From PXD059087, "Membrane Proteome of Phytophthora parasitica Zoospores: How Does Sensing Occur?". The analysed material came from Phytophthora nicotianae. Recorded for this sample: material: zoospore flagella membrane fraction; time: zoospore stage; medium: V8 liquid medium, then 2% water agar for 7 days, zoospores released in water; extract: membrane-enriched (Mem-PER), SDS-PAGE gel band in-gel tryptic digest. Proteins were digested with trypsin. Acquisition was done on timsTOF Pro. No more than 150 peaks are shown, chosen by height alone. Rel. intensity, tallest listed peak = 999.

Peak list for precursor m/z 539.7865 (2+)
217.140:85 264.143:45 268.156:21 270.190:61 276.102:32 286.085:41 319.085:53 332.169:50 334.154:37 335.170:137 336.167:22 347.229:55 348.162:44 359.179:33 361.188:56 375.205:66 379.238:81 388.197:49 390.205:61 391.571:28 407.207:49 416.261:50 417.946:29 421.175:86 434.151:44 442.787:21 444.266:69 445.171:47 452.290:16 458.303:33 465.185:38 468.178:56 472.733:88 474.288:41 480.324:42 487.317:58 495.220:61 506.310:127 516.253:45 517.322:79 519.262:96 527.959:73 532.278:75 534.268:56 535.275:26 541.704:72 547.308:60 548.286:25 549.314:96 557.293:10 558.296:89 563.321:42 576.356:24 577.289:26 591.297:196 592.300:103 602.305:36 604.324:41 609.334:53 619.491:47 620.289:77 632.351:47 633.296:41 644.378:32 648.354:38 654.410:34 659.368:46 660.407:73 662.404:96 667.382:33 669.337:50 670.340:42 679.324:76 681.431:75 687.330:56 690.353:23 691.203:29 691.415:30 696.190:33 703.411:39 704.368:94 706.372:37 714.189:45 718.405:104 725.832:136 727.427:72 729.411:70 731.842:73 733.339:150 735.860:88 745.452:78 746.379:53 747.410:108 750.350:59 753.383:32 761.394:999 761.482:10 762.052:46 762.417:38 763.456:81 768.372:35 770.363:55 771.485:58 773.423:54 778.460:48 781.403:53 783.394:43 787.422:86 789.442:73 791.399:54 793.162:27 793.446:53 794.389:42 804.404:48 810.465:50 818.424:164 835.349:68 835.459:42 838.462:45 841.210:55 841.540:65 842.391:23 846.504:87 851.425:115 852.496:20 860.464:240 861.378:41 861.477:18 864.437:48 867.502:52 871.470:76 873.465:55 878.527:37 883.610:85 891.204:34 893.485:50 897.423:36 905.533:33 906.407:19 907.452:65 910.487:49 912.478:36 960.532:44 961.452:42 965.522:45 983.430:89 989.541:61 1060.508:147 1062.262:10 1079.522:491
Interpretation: AFVGIGFPDR
Conf.: near certain, 98%
Monoisotopic mass: 1077.5607 Da
Explained intensity: 19%
Measured neutral mass: 1077.558 Da
Peaks accounted for: 375.205 = b_4; 516.253 = y_4-H2O; 534.268 = y_4; 535.275 = y_4 13C; 591.297 = y_5; 592.300 = y_5 13C; 704.368 = y_6; 761.394 = y_7; 789.442 = b_8; 860.464 = y_8; 989.541 = y_9-H2O